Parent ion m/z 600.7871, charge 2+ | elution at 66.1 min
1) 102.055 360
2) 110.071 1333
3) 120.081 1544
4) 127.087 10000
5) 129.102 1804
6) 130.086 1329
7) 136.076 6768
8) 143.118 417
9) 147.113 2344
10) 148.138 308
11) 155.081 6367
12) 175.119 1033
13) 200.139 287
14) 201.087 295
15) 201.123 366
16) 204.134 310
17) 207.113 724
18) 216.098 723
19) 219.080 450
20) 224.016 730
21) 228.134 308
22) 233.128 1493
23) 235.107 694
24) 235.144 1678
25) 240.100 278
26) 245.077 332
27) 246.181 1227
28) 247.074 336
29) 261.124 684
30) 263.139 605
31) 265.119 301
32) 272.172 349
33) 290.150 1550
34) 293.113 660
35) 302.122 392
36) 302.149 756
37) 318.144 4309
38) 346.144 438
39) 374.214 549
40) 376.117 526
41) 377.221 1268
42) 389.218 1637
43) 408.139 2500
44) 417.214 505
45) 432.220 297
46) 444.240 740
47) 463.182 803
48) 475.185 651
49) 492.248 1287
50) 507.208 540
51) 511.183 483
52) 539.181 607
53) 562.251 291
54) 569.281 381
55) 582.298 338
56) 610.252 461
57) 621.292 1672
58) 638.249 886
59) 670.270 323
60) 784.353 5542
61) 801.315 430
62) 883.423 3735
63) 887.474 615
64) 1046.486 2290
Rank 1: GPYVYEDMVK, 0.90
Precursor error: +5.3 ppm; Intensity explained: 79%; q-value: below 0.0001; Residues the ladder does not order: G1-P2
Peak identities:
- 102.06: immonium E
- 127.09: a2
- 129.10: y1-18
- 130.09: y1-17
- 136.08: immonium Y
- 147.11: y1
- 155.08: b2
- 219.08: int DM-28
- 233.13: int PY-28
- 235.14: int YV-28
- 245.08: int ED
- 246.18: y2
- 247.07: int DM
- 261.12: int PY
- 263.14: int YV
- 265.12: int YE-28
- 290.15: a3
- 293.11: int YE
- 318.14: b3
- 346.14: int DMV
- 376.12: int EDM
- 377.22: y3
- 389.22: a4
- 408.14: int YED
- 417.21: b4
- 475.19: int EDMV
- 492.25: y4
- 507.21: int VYED
- 539.18: int YEDM
- 621.29: y5
- 784.35: y6
- 883.42: y7
- 1046.49: y8

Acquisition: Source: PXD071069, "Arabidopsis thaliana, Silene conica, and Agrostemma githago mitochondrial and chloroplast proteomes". Conditions of this sample: organism: Arabidopsis thaliana; strain: Col-0; material: purified chloroplasts from rosette leaves; time: about 9 weeks after sowing; medium: potting mix, short day (10 h light); extract: PreOmics iST lysis, S-trap tryptic digest. Peptides were produced with trypsin as the protease. Spectra from Q Exactive HF, fragmentation method HCD.